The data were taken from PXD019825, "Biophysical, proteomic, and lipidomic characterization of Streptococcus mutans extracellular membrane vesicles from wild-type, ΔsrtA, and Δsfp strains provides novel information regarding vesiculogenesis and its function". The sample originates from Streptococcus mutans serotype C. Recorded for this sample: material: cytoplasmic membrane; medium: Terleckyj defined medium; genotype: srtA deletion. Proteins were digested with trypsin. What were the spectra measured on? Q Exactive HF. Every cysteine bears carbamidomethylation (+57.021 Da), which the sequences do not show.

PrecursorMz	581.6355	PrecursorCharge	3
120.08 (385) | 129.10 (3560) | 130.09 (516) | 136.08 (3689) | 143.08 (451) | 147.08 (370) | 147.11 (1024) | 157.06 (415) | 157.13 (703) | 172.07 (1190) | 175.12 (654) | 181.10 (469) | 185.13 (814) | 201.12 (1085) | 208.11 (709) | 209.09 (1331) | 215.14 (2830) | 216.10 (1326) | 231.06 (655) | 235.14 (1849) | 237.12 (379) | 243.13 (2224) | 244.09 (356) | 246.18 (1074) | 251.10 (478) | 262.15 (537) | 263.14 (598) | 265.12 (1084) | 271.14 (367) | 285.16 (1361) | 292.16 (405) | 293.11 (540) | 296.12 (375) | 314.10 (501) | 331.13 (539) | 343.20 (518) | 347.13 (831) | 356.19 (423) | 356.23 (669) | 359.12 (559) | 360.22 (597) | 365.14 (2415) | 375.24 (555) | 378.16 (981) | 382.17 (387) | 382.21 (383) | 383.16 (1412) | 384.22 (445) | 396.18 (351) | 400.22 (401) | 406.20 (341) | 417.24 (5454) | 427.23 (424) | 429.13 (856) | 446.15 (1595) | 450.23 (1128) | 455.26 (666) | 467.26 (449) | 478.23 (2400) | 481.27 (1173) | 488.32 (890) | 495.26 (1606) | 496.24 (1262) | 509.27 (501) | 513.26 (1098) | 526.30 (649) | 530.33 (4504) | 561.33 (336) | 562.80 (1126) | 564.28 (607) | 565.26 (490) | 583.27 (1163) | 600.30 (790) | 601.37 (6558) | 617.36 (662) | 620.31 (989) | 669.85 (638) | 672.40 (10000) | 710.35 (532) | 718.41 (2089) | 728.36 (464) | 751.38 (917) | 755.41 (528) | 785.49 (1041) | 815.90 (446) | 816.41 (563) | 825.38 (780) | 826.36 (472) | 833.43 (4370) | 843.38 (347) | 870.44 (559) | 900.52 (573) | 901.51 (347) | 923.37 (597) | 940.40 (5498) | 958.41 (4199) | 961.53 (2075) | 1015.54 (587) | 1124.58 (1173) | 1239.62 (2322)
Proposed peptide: QPSSLSQDDIAALGNVK
Confidence: 0.99
Formula: C73H123N21O28 | Theoretical neutral mass: 1741.8846 Da | Matched intensity: 57% | Cleavages seen: 12 of 16 | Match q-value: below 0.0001 | From protein: Glucosyltransferase-SI (gtfC, P13470) | Observed mass: 1741.885 Da | Residues whose order the peaks leave open: Q1-L5
Ion assignments: [(129.10, "y1-H2O"), (130.09, "y1-NH3"), (143.08, "internal AA"), (147.11, "y1"), (157.13, "internal IA-CO"), (172.07, "internal GN"), (185.13, "internal IA"), (201.12, "internal SL"), (208.11, "b2-H2O"), (209.09, "b2-NH3"), (216.10, "internal SQ"), (231.06, "internal DD"), (244.09, "internal QD"), (246.18, "y2"), (271.14, "internal GNV"), (285.16, "a3"), (296.12, "b3-NH3"), (331.13, "internal SQD"), (343.20, "y3-NH3"), (356.19, "internal ALGN"), (359.12, "internal QDD"), (360.22, "y3"), (382.17, "b4-H2O"), (383.16, "b4-NH3"), (384.22, "internal LGNV"), (400.22, "y4-NH3"), (417.24, "y4"), (446.15, "internal SQDD"), (495.26, "b5-H2O"), (496.24, "b5-NH3"), (513.26, "b5"), (530.33, "y5"), (583.27, "b6-NH3"), (600.30, "b6"), (601.37, "y6"), (672.40, "y7"), (710.35, "b7-H2O"), (728.36, "b7"), (785.49, "y8"), (825.38, "b8-H2O"), (826.36, "b8-NH3"), (843.38, "b8"), (900.52, "y9"), (940.40, "b9-H2O"), (958.41, "b9"), (1015.54, "y10")]
Looks chimeric with: IEYVDYKDTELLSR, 3+, precursor 581.96. Ions: y1 175.12, b2 243.13, y2 262.15, y3 375.24, b3 406.20, y4 488.32, y5 617.36, y6 718.41, y7 833.43, y8 961.53, y10 1239.62